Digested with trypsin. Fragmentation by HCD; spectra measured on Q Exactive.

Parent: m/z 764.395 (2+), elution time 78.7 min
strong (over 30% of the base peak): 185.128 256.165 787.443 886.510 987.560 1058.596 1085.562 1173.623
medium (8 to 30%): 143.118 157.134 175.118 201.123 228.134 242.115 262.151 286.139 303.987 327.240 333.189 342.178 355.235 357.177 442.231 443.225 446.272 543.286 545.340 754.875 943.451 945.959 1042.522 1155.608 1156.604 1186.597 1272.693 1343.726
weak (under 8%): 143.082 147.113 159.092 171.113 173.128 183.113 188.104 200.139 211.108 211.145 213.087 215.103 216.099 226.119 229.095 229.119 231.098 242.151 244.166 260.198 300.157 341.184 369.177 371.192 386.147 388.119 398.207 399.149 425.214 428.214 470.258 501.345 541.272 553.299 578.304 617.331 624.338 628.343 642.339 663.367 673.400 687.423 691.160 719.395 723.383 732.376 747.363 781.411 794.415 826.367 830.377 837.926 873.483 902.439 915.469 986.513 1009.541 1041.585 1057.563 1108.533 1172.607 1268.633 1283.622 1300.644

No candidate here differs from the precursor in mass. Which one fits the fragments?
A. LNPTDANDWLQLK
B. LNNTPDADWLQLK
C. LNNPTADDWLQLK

B, which is LNNTPDADWLQLK.

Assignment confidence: 0.99
Assignments: 147.11 -> y1 +K; 260.20 -> y2 +L; 501.35 -> y4 +LQ; 687.42 -> y5 +W; 873.48 -> y7 +AD; 1085.56 -> y9 +PD; 543.29 -> y9++; 1300.64 -> y11 +NT; 228.13 -> b2 +LN; 342.18 -> b3 +N; 443.23 -> b4 +T; 1283.62 -> y11-NH3; 211.11 -> b2-NH3; 425.21 -> b4-H2O; 200.14 -> a2; 159.09 -> imm. W